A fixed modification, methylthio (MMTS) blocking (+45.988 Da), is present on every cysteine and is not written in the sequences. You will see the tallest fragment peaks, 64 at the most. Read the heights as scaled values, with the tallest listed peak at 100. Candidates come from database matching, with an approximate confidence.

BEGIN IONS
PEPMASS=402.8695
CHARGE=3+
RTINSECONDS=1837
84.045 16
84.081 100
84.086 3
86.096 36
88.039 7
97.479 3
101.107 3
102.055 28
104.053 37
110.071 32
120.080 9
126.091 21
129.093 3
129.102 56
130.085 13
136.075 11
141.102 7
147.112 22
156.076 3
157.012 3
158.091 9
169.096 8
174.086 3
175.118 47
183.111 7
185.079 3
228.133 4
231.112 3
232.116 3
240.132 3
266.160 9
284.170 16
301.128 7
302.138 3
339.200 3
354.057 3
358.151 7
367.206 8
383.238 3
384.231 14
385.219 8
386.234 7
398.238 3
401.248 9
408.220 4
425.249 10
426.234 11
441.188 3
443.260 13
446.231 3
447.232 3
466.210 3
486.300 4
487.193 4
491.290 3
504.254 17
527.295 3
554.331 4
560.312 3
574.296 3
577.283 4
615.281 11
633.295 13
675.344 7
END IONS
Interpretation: KINSMEGYHK
Probability correct: 99%
Chemical formula: C52H83N15O16S; Theoretical neutral mass: 1205.5863 Da; Error: +0.3 ppm; Share of listed intensity explained: 65%; Bond coverage: 6 of 9; Protein match: Vacuolar membrane protein YNL058C (YNL058C, P53947); Taxon: Saccharomyces cerevisiae; Precursor neutral mass: 1205.587 Da; Stretches of unproven order: K1-S4
Assigned peaks:
- imm E-H2O, 84.05
- imm K-NH3, 84.08
- imm L/I, 86.10
- a1, 101.11
- imm E, 102.06
- imm M, 104.05
- imm H, 110.07
- y1-H2O, 129.10
- y1-NH3, 130.09
- imm Y, 136.08
- y1, 147.11
- y2-H2O, 266.16
- y2, 284.17
- b3-NH3, 339.20
- GYH internal, 358.15
- b4-H2O, 425.25
- b4-NH3, 426.23
- b4, 443.26
- y3, 447.23
- EGYH internal, 487.19
- y4, 504.25
- b5, 574.30
- y5-H2O, 615.28
- y5, 633.30

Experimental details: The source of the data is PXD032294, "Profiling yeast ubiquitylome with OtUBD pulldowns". The sample derives from Saccharomyces cerevisiae. Conditions of this sample: material: whole cell lysate, affinity pulldown eluate; medium: YPD; time: mid-exponential phase. Digestion was done with trypsin. Acquired on Q Exactive.